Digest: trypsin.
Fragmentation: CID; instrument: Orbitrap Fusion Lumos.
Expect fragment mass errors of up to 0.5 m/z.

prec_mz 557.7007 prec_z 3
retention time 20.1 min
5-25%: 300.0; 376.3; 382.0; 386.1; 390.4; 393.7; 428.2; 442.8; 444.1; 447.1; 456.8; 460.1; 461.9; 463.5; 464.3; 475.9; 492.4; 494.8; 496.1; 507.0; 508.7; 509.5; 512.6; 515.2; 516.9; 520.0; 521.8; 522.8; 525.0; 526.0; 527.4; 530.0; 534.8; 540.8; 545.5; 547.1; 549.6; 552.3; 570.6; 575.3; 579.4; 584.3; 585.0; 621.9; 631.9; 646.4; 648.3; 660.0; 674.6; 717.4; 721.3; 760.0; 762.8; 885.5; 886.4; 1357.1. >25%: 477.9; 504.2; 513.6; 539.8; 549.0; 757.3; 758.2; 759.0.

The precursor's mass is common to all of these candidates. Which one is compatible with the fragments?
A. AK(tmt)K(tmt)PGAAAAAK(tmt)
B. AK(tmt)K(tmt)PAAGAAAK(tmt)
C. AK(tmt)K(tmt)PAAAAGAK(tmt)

C. Counting the matched b and y ions gives 8 for A, 11 for B and 15 for C.

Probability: 0.99
Peaks accounted for: 376.3 [y(1)], 447.1 [y(2)], 504.2 [y(3)], 575.3 [y(4)], 646.4 [y(5)], 717.4 [y(6)], 885.5 [y(8)], 621.9 [y(9)²⁺], 393.7 [b(3)²⁺], 477.9 [b(5)²⁺], 513.6 [b(6)²⁺], 549.0 [b(7)²⁺], 584.3 [b(8)²⁺], 648.3 [b(10)²⁺], 539.8 [b(7)-H2O²⁺]